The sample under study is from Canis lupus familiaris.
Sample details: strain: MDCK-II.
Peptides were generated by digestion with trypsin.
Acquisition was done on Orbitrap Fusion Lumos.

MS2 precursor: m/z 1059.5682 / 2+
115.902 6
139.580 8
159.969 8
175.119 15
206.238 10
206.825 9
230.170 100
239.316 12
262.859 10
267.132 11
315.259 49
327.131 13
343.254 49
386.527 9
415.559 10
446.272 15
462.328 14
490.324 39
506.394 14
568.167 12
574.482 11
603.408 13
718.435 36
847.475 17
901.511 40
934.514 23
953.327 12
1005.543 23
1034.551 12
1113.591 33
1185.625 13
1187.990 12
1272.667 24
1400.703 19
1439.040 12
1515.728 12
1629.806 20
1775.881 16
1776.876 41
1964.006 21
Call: (+229.16)-IFLDESAPDNVLEVTAR, probability 0.99
PTMs: a TMT 6/10/11-plex tag on the N-terminus; Elemental formula: C91[13C]4H153N22[15N]O31; Intensity explained: 64%; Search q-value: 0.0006; Precursor neutral mass: 2117.122 Da
Ion assignments: 175.119: y1 | 230.170: cleaved tag | 315.259: a1 | 327.131: PDN internal | 343.254: b1 | 446.272: y4 | 462.328: a2 | 490.324: b2 | 603.408: b3 | 718.435: b4 | 847.475: b5 | 901.511: y8 | 934.514: b6 | 1005.543: b7 | 1113.591: y10 | 1400.703: y13 | 1515.728: y14 | 1775.881: y16